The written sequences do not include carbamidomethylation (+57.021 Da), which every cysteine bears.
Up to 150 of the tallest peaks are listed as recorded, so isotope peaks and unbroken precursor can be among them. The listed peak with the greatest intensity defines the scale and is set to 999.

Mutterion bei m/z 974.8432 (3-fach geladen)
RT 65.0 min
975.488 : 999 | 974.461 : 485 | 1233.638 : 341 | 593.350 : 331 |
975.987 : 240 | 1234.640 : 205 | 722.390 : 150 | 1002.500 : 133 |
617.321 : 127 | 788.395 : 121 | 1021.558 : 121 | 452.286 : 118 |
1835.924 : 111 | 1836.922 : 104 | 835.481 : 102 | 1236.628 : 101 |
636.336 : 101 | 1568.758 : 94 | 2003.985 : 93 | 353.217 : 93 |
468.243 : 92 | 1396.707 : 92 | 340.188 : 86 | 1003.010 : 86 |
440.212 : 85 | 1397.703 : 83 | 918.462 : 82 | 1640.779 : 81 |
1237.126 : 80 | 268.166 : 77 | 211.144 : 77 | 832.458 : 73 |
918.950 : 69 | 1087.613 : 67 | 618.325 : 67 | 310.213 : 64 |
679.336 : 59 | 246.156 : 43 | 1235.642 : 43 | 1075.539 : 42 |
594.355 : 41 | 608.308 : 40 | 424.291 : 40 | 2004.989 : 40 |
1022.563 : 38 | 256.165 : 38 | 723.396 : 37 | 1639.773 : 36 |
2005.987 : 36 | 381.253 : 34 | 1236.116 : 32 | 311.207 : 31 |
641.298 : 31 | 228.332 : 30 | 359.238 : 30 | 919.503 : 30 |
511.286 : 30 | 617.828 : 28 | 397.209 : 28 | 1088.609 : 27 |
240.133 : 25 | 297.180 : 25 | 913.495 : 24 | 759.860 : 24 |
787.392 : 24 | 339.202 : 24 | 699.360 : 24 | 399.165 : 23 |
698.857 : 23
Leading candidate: LAAPVPIEGAPAPVAGDYPDWLEPHLAR
How sure: very strong, 99%
Formula: C136H204N34O38
Theoretical neutral mass: 2921.5076 Da
Intensity explained: 58%
Cleavages seen: 15 of 27
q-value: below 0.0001
Protein match: tRNA/rRNA methyltransferase (CCNA_01691, A0A0H3C8K3)
Protein's organism: Caulobacter vibrioides
Neutral mass: 2921.508 Da
Explained peaks:
211.144  internal PI
240.133  internal AAP
246.156  y2
256.165  b3
268.166  internal APV
297.180  y5²⁺
310.213  internal VPI
339.202  internal AAPV
340.188  internal PIE
353.217  b4
359.238  y3
397.209  internal PIEG
399.165  internal PDW
424.291  a5
440.212  internal PVAGD
452.286  b5
468.243  internal PIEGA
511.286  y8²⁺
593.350  y5
594.355  y5 13C
608.308  y10-H2O²⁺
617.321  y10²⁺
617.828  y10²⁺ 13C
698.857  y11²⁺
699.360  y11²⁺ 13C
722.390  y6
723.396  y6 13C
835.481  y7
918.462  y16²⁺
1002.500  y18²⁺
1003.010  y18²⁺ 13C
1021.558  y8
1022.563  y8 13C
1087.613  b12
1088.609  b12 13C
1233.638  y10
1234.640  y10 13C
1235.642  y10 13C2
1236.116  y23²⁺
1396.707  y11
1397.703  y11 13C
1568.758  y13
1639.773  y14
1835.924  y16
1836.922  y16 13C
2003.985  y18
2004.989  y18 13C
2005.987  y18 13C2

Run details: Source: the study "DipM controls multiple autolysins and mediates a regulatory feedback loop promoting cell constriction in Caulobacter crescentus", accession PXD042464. organism=Caulobacter vibrioides. The sample: strain: NA1000 derivative; material: cells; extract: anti-FLAG co-immunoprecipitation after formaldehyde crosslinking. Digestion was done with trypsin. Spectra from Q Exactive Plus, fragmentation method HCD.